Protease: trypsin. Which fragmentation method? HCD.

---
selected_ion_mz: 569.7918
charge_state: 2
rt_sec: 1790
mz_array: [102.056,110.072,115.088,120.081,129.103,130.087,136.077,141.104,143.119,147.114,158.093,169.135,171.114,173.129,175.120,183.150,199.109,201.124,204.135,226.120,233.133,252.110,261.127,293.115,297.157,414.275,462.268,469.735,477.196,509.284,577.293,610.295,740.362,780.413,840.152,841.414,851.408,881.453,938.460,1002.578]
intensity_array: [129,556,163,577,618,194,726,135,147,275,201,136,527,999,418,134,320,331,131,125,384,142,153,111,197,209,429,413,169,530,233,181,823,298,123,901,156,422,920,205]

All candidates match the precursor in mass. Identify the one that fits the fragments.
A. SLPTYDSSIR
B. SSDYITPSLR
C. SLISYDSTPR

Candidate A.

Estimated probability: 99%
Interpreted peaks: 173.129 a2, 938.460 y8, 841.414 y7, 740.362 y6, 136.077 Imm-Y, 171.114 int PT-CO, 462.268 y4, 175.120 y1, 469.735 y8^2, 201.124 b2, 199.109 int PT, 577.293 y5, 158.093 y1-NH3